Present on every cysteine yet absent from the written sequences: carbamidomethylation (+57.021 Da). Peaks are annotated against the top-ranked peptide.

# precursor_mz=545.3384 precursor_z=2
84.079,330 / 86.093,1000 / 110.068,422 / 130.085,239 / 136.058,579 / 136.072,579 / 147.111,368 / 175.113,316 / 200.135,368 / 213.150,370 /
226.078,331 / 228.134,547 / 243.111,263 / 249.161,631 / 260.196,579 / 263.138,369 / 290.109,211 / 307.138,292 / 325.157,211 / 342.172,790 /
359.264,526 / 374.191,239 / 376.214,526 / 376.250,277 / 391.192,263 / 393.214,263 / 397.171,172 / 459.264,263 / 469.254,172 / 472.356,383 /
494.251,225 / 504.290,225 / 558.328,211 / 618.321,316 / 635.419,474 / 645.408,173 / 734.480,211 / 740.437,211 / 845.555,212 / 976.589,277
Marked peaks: 84.079: Imm-K-NH3, 130.085: y(1)-NH3, 147.111: y(1), 228.134: b(2), 260.196: y(2), 359.264: y(3), 472.356: y(4), 618.321: b(5), 635.419: y(5), 734.480: y(6), 976.589: y(8)
Best hit: INQVYIVLK
Estimated confidence: confident
Also possible: none close
Backbone bonds with an ion: 8 of 8; Species: Klebsiella pneumoniae; Precursor neutral mass: 1088.662 Da; Residues whose order the peaks leave open: none

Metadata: The sample is from Klebsiella pneumoniae. Sample conditions: extract: phosphopeptide enrichment. Peptides were produced with trypsin as the protease. The instrument used was TripleTOF 5600.